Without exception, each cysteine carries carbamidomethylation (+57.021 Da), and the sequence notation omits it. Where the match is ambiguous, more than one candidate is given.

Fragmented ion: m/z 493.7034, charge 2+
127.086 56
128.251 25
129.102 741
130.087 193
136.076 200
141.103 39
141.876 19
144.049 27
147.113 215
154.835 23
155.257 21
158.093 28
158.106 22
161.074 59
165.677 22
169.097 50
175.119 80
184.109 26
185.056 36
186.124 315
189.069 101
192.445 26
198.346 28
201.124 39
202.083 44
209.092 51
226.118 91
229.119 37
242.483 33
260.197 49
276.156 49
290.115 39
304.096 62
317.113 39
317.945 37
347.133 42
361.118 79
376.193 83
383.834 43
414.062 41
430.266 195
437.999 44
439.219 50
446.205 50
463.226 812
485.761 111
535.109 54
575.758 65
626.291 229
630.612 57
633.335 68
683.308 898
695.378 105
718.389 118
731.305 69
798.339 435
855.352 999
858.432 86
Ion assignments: y1 175.12, y3 376.19, y4 463.23, y5 626.29, y6 683.31, y7 798.34, y8 855.35, b2 189.07, b3 304.10, b4 361.12, y1-NH3 158.09, y4-NH3 446.21, a2 161.07, internal SN 202.08, immonium Y 136.08
Proposed peptides:
1) MGDGYSSNR (confidence 99%)
Theoretical neutral mass: 985.3923 Da; Precursor mass error: -0.1 ppm; Matched intensity: 54%; Backbone bonds with an ion: 7 of 8; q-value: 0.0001; Protein: ATP-dependent zinc metalloprotease FTSH 1 (PF3D7_1239700, Q8I526); Protein positions: 523-531; Species: Plasmodium falciparum; Precursor neutral mass: 985.392 Da

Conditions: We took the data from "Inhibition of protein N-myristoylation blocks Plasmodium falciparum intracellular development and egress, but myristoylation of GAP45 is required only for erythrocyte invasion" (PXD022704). Origin (species): Plasmodium falciparum 3D7. Saponin-lysed parasites; YnMyr-labelled proteins clicked to AzTB biotin, neutravidin-enriched, reduced, alkylated, on-bead trypsin digested, StageTip desalted; nanoLC C18 50 cm, Q Exactive DDA HCD, label-free quantification. The proteins underwent trypsin digestion. The measurements were made on Q Exactive.